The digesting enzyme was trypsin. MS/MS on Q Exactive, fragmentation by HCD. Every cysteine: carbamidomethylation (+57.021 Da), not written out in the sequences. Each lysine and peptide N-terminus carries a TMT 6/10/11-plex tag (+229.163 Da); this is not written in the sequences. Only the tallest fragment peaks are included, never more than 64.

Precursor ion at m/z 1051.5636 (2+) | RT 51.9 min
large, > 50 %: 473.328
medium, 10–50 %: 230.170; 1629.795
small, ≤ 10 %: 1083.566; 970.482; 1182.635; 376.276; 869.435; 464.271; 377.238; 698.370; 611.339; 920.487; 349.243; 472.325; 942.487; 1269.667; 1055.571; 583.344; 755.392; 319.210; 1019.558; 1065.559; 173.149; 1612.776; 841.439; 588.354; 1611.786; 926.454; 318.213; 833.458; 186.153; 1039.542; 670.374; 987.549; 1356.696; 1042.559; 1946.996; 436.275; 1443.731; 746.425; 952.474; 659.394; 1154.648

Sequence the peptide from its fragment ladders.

The neutral mass calculated from the precursor m/z 1051.5636 and charge 2+ is 2101.113 Da.

The y-ion series, read from the C-terminus, with a start of 19.018 (water plus a proton):
y1 376.276: +357.258 = K(+229.16)
y2 473.328: +97.052 = P
y3 588.354: +115.026 = D
y4 659.394: +71.040 = A
y5 746.425: +87.031 = S
y6 833.458: +87.033 = S
y7 920.487: +87.029 = S
y8 1019.558: +99.071 = V
The gap from the last y ion to the whole peptide (MH+) is 1082.56, which corresponds to residues not identified by this step

The b series is read from the N-terminus and starts from a proton (1.007):
b1 377.238: +376.231 = F with the terminal +229.16
b2 464.271: +87.033 = S
b3 611.339: +147.068 = F
b4 698.370: +87.031 = S
b5 755.392: +57.022 = G
b6 869.435: +114.043 = N
b7 970.482: +101.047 = T
b8 1083.566: +113.084 = L/I
b9 1182.635: +99.069 = V
b10 1269.667: +87.032 = S
b11 1356.696: +87.029 = S
b12 1443.731: +87.035 = S
b 1629.795: +186.064 = maybe W, or A + D, or E + G; order not shown
From the final b ion to the full peptide (MH+, water subtracted): 454.31 = maybe K(+229.16) + P; order not shown

We match the spectrum to FSFSGNTLVSSSADPK, calculated mass 2101.110 Da. The mass differences alone cannot distinguish L from I.

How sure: very strong
Identified fragments: y2 = 473.328, intact tag = 230.170, b14 = 1629.795, b8 = 1083.566, b7 = 970.482, b9 = 1182.635, y1 = 376.276, b6 = 869.435, b2 = 464.271, b1 = 377.238, b4 = 698.370, b3 = 611.339, y7 = 920.487, a1 = 349.243, a7 = 942.487, b10 = 1269.667, a8 = 1055.571, a3 = 583.344, b5 = 755.392, y8 = 1019.558, b8-18 = 1065.559, b14-17 = 1612.776, a6 = 841.439, y3 = 588.354, b14-18 = 1611.786, y6 = 833.458, a4 = 670.374, b11 = 1356.696, parent-18^2 = 1042.559, a2 = 436.275, b12 = 1443.731, y5 = 746.425, b7-18 = 952.474, y4 = 659.394, a9 = 1154.648